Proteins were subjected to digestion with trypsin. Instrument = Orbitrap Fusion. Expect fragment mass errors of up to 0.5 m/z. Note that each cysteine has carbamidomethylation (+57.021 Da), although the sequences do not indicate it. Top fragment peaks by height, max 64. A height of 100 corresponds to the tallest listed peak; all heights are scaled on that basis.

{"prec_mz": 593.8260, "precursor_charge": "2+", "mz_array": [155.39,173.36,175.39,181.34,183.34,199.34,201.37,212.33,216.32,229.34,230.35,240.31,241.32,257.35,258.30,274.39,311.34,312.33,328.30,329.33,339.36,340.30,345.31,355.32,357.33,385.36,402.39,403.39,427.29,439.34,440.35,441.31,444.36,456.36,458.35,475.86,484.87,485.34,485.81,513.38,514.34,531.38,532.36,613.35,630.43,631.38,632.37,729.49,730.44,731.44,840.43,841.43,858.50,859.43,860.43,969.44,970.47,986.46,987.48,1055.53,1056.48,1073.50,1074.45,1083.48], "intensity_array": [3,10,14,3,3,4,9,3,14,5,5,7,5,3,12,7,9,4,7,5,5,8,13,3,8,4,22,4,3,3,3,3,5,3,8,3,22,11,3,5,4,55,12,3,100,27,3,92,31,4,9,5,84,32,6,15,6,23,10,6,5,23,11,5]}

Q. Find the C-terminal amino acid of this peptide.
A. Residue: arginine (R).

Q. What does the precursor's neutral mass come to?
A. The value is 1185.637 Da, the product of (m/z − 1.00728) and 2.

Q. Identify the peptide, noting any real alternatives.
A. LSQEVVEQVR
How sure: firm, 99%
Runners-up: n/a

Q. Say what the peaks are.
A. {"a2": 173.36, "y1": 175.39, "b2-H2O": 183.34, "b2": 201.37, "y2-NH3": 257.35, "y2": 274.39, "b3-H2O": 311.34, "y3-NH3": 385.36, "y3": 402.39, "y3 isotope": 403.39, "b4-NH3": 441.31, "b4": 458.35, "y8-H2O^2": 484.87, "y4-H2O": 513.38, "y4": 531.38, "y4 isotope": 532.36, "y5-NH3": 613.35, "y5": 630.43, "y5 isotope": 631.38, "y6": 729.49, "y6 isotope": 730.44, "y7-H2O": 840.43, "y7": 858.50, "y7 isotope": 859.43, "y8-NH3": 969.44, "y8-NH3 isotope": 970.47, "y8": 986.46, "y8 isotope": 987.48, "y9-H2O": 1055.53, "y9-H2O isotope": 1056.48, "y9": 1073.50, "y9 isotope": 1074.45}

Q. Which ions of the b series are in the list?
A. b2 and b4.

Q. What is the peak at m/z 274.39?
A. The ion y2 gives the peak at m/z 274.39; it corresponds to the last 2 residues (VR), charge 1+.

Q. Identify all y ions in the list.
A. y1, y2, y3, y4, y5, y6, y7, y8 and y9.

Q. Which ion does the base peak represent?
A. That's y5 at m/z 630.43, in other words the last 5 residues (VEQVR), charge 1+.